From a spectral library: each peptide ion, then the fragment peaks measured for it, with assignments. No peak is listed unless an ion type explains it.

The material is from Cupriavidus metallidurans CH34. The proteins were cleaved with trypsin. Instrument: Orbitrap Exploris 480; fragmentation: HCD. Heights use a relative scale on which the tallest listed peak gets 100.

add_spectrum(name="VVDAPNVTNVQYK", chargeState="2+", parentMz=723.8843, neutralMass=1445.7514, mz=np.array([171.149,173.128,186.124,187.071,199.144,201.123,212.103,214.119,215.102,216.099,286.139,310.176,311.172,314.171,357.213,385.208,420.224,421.208,438.234,443.224,523.272,526.264,531.780,537.306,651.349,735.368,752.395,851.459,965.500,1045.536,1062.556,1133.590,1248.616]), intensity=np.array([100.0,13.2,4.1,3.7,46.1,3.8,31.6,4.3,9.8,4.8,12.8,12.1,21.5,80.8,6.8,4.6,7.8,11.4,14.0,3.8,6.1,9.1,18.2,13.0,17.7,4.1,31.4,13.9,15.3,7.6,56.2,7.4,20.5]), assignment=["a2","internal VT-CO","internal NV-CO","internal DA","b2","internal VT","internal PN","internal NV","internal VD","internal TN","internal VDA","y2","internal PNV","b3","a4","b4","y3-H2O","y3-NH3","y3","internal TNVQ","y9-NH3^2","internal PNVTN","y9^2","y4","y5","y6-NH3","y6","y7","y8","y9-NH3","y9","y10","y11"])
How sure: confident, 99%